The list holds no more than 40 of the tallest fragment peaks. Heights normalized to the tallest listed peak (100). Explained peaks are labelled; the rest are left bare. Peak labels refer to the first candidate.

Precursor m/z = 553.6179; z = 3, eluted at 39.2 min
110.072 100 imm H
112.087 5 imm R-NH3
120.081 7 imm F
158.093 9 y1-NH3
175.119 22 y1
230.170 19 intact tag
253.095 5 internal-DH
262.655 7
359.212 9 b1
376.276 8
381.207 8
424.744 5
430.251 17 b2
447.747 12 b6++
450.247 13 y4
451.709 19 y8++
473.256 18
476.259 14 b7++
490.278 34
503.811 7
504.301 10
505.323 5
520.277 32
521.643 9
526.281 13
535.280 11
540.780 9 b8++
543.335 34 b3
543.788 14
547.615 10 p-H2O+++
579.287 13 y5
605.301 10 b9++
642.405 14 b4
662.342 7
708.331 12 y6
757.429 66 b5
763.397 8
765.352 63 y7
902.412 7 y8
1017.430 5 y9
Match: (+229.16)-EALVDHGEEFAGR (confident, 99%)
Formula: C69[13C]4H112N19[15N]O24
Monoisotopic mass: 1657.8263 Da
Intensity explained: 72%
Bond coverage: 10 of 12
Precursor neutral mass: 1657.832 Da
Order not fixed by the main ion series: F10-G12

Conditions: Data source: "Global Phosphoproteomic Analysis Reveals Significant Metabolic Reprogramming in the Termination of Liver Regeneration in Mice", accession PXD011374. The sample was sourced from Mus musculus. The study maps protein phosphorylation in mouse liver at day 5 after partial hepatectomy, the termination phase of liver regeneration. It compares this with control liver. Samples were TMT-labelled and pooled, fractionated by high-pH reverse-phase chromatography, and phosphopeptides were enriched before LC-MS/MS. Proteolysis was carried out with trypsin. The mass spectrometer used was Q Exactive Plus, with HCD as the fragmentation method.